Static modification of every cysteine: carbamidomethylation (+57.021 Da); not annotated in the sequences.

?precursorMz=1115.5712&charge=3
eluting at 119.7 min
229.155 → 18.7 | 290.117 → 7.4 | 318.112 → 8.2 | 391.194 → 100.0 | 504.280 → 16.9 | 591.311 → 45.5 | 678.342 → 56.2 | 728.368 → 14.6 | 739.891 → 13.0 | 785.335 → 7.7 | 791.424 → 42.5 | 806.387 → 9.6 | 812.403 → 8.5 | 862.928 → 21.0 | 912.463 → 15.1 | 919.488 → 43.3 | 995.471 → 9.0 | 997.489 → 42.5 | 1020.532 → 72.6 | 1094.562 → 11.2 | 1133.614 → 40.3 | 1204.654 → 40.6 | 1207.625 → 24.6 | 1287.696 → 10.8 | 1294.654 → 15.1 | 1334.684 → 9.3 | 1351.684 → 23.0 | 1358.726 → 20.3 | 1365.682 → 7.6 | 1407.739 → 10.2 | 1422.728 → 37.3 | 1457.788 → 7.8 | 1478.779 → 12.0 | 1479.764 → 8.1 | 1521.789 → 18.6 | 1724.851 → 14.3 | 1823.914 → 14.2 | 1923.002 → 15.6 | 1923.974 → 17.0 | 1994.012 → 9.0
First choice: IVSGGNFHGQPISLAMDVVAM[Oxidation]ALTQLSSISER, confident, 99%
Matched intensity: 89%
Cleavages seen: 19 of 31
Protein match: Histidine ammonia-lyase (hutH, Q1D6R1)
Location: 325-356
Species: Myxococcus xanthus
Neutral mass: 3343.692 Da
Order taken from the database: I1-H8, G9-Q10, P11-I12, M16-D17, S30-R32
Fragment matches:
391.194,y3
1020.532,y9
678.342,y6
591.311,y5
919.488,y8
997.489,b10
791.424,y7
1204.654,y11
1133.614,y10
1422.728,y13
1207.625,b12
1351.684,y12
862.928,b17^2
1358.726,y13-CH4SO
1521.789,y14
504.280,y4
1923.002,b19
1294.654,b13
912.463,b18^2
1724.851,b17
1823.914,b18
739.891,b15^2
1478.779,b15
1287.696,y12-CH4SO
1407.739,b14
1334.684,y12-NH3
1994.012,b20
812.403,b8
318.112,AMD internal
1457.788,y14-CH4SO
290.117,AM[Oxidation]A internal

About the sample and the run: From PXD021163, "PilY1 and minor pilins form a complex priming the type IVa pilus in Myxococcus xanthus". The sample under study is from Myxococcus xanthus DK 1622. Conditions of this sample: strain: DK1622 derivative. Proteins were digested with trypsin. The peptides were measured on Q Exactive.